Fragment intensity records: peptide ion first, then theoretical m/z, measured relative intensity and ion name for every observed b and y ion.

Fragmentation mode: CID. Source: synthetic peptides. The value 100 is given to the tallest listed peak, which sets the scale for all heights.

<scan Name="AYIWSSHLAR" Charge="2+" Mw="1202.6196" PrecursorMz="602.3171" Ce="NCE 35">
<ions>
  <ion mz="175.119" intensity="2" assignment="y_1"/>
  <ion mz="235.108" intensity="27" assignment="b_2"/>
  <ion mz="246.156" intensity="6" assignment="y_2"/>
  <ion mz="348.192" intensity="19" assignment="b_3"/>
  <ion mz="359.240" intensity="7" assignment="y_3"/>
  <ion mz="428.725" intensity="27" assignment="y_7++"/>
  <ion mz="485.267" intensity="82" assignment="y_8++"/>
  <ion mz="496.299" intensity="15" assignment="y_4"/>
  <ion mz="534.271" intensity="12" assignment="b_4"/>
  <ion mz="566.799" intensity="10" assignment="y_9++"/>
  <ion mz="583.331" intensity="28" assignment="y_5"/>
  <ion mz="621.303" intensity="3" assignment="b_5"/>
  <ion mz="670.363" intensity="74" assignment="y_6"/>
  <ion mz="845.394" intensity="5" assignment="b_7"/>
  <ion mz="856.442" intensity="100" assignment="y_7"/>
  <ion mz="958.478" intensity="10" assignment="b_8"/>
  <ion mz="969.526" intensity="17" assignment="y_8"/>
  <ion mz="1029.515" intensity="7" assignment="b_9"/>
</ions>
</scan>

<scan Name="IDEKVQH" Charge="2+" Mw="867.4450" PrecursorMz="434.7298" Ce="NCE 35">
<ions>
  <ion mz="156.077" intensity="54" assignment="y_1"/>
  <ion mz="229.118" intensity="42" assignment="b_2"/>
  <ion mz="256.153" intensity="3" assignment="y_4++"/>
  <ion mz="284.135" intensity="4" assignment="y_2"/>
  <ion mz="320.674" intensity="100" assignment="y_5++"/>
  <ion mz="357.195" intensity="5" assignment="b_6++"/>
  <ion mz="358.161" intensity="8" assignment="b_3"/>
  <ion mz="378.188" intensity="67" assignment="y_6++"/>
  <ion mz="383.204" intensity="28" assignment="y_3"/>
  <ion mz="486.256" intensity="6" assignment="b_4"/>
  <ion mz="511.299" intensity="22" assignment="y_4"/>
  <ion mz="585.324" intensity="24" assignment="b_5"/>
  <ion mz="640.341" intensity="76" assignment="y_5"/>
  <ion mz="713.383" intensity="56" assignment="b_6"/>
  <ion mz="755.368" intensity="37" assignment="y_6"/>
</ions>
</scan>

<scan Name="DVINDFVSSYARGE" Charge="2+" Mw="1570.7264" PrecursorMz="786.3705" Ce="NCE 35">
<ions>
  <ion mz="328.187" intensity="7" assignment="b_3"/>
  <ion mz="361.183" intensity="13" assignment="y_3"/>
  <ion mz="432.220" intensity="22" assignment="y_4"/>
  <ion mz="442.230" intensity="6" assignment="b_4"/>
  <ion mz="508.246" intensity="1" assignment="y_9++"/>
  <ion mz="557.257" intensity="8" assignment="b_5"/>
  <ion mz="565.759" intensity="4" assignment="y_10++"/>
  <ion mz="595.283" intensity="22" assignment="y_5"/>
  <ion mz="622.781" intensity="6" assignment="y_11++"/>
  <ion mz="679.323" intensity="27" assignment="y_12++"/>
  <ion mz="682.315" intensity="32" assignment="y_6"/>
  <ion mz="684.333" intensity="30" assignment="b_12++"/>
  <ion mz="704.325" intensity="28" assignment="b_6"/>
  <ion mz="712.844" intensity="22" assignment="b_13++"/>
  <ion mz="728.857" intensity="7" assignment="y_13++"/>
  <ion mz="769.348" intensity="100" assignment="y_7"/>
  <ion mz="803.393" intensity="25" assignment="b_7"/>
  <ion mz="868.416" intensity="35" assignment="y_8"/>
  <ion mz="890.425" intensity="16" assignment="b_8"/>
  <ion mz="977.457" intensity="8" assignment="b_9"/>
  <ion mz="1015.484" intensity="19" assignment="y_9"/>
  <ion mz="1130.511" intensity="12" assignment="y_10"/>
  <ion mz="1140.521" intensity="7" assignment="b_10"/>
  <ion mz="1211.558" intensity="12" assignment="b_11"/>
  <ion mz="1244.554" intensity="23" assignment="y_11"/>
  <ion mz="1357.638" intensity="3" assignment="y_12"/>
  <ion mz="1367.659" intensity="9" assignment="b_12"/>
  <ion mz="1424.680" intensity="7" assignment="b_13"/>
</ions>
</scan>

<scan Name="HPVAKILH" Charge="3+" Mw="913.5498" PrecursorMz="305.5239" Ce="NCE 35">
<ions>
  <ion mz="156.077" intensity="22" assignment="y_1"/>
  <ion mz="191.626" intensity="7" assignment="y_3++"/>
  <ion mz="235.119" intensity="6" assignment="b_2"/>
  <ion mz="255.674" intensity="3" assignment="y_4++"/>
  <ion mz="267.163" intensity="2" assignment="b_5++"/>
  <ion mz="269.161" intensity="11" assignment="y_2"/>
  <ion mz="291.192" intensity="4" assignment="y_5++"/>
  <ion mz="323.705" intensity="69" assignment="b_6++"/>
  <ion mz="334.187" intensity="4" assignment="b_3"/>
  <ion mz="340.726" intensity="3" assignment="y_6++"/>
  <ion mz="380.247" intensity="9" assignment="b_7++"/>
  <ion mz="382.245" intensity="17" assignment="y_3"/>
  <ion mz="389.253" intensity="100" assignment="y_7++"/>
  <ion mz="405.224" intensity="12" assignment="b_4"/>
  <ion mz="510.340" intensity="3" assignment="y_4"/>
  <ion mz="533.319" intensity="3" assignment="b_5"/>
  <ion mz="581.377" intensity="5" assignment="y_5"/>
</ions>
</scan>